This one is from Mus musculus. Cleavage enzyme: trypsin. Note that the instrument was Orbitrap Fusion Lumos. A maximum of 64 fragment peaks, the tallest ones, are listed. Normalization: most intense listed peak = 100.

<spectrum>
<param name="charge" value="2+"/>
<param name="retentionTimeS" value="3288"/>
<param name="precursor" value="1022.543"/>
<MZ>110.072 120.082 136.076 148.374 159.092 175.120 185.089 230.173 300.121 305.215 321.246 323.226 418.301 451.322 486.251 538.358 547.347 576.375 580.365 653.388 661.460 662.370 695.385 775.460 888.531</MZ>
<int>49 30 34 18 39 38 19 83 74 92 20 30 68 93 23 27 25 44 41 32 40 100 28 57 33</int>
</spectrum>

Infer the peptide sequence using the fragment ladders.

The neutral mass is 2043.071 Da for the 2+ precursor at m/z 1022.543.

y series, C-terminal residue first, counted from water plus a proton (19.018):
y1 451.322: +432.304 = K(+304.21)
y2 580.365: +129.043 = E
y3 695.385: +115.020 = D
Last y ion to MH+: 1348.69 = residues left unassigned

b series | from N-terminus | start H+ (1.007):
b1 418.301: +417.294 = L/I with the terminal +304.21
b2 547.347: +129.046 = E
b3 662.370: +115.023 = D
b4 775.460: +113.090 = L/I
b5 888.531: +113.071 = L/I

Given the precursor mass, the b ion at 888.531 and the y ion at 695.385 break bonds that are 461.17 apart: residues left unassigned

Result: (+304.21)-LEDLL<461.17>DEK(+304.21), incomplete where a mass is shown. Any L could be I.

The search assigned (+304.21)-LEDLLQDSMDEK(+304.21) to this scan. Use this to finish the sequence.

- QDSM: calculated 461.158, observed 461.17
Its calculated mass is 2043.069 Da, and the precursor gives 2043.071.

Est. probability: 99%
Peaks accounted for:
| m/z | ion |
|---|---|
| 451.322 | y1+ |
| 580.365 | y2+ |
| 695.385 | y3+ |
| 418.301 | b1+ |
| 547.347 | b2+ |
| 662.370 | b3+ |
| 775.460 | b4+ |
| 888.531 | b5+ |
| 305.215 | tag ion |